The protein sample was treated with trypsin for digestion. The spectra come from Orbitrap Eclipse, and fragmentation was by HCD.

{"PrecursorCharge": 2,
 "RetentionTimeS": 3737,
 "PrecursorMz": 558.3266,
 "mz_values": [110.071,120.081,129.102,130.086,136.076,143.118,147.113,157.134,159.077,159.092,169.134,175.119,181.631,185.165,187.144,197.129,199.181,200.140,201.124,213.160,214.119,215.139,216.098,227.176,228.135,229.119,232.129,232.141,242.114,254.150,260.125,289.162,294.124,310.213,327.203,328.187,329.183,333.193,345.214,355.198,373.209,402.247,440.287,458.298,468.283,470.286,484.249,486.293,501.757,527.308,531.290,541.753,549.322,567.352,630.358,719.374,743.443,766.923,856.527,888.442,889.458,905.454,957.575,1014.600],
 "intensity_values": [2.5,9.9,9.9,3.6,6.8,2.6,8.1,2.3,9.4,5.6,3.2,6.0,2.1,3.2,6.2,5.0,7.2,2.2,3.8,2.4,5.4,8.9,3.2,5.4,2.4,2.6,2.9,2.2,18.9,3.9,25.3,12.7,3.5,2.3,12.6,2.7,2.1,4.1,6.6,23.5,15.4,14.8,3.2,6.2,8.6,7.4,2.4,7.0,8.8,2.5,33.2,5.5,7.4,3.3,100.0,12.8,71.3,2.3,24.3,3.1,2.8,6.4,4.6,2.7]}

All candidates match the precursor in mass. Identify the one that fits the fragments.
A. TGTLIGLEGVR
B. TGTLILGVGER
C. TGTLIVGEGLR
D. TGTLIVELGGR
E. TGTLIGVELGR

The answer is D.

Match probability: 0.99
Annotated peaks: 175.12 y1 | 232.14 y2 | 289.16 y3 | 402.25 y4 | 531.29 y5 | 630.36 y6 | 743.44 y7 | 856.53 y8 | 957.58 y9 | 1014.60 y10 | 159.08 b2 | 260.13 b3 | 373.21 b4 | 486.29 b5 | 470.29 y9-H2O^2 | 242.11 b3-H2O | 355.20 b4-H2O | 468.28 b5-H2O | 567.35 b6-H2O | 232.13 a3 | 345.21 a4 | 458.30 a5 | 549.32 prec-H2O^2 | 185.17 IV-CO internal | 187.14 TL-CO internal | 197.13 TL-H2O internal | 199.18 LI-CO internal | 201.12 VE-CO internal | 213.16 IV internal | 215.14 TL internal | 227.18 LI internal | 228.14 LGG internal | 229.12 VE internal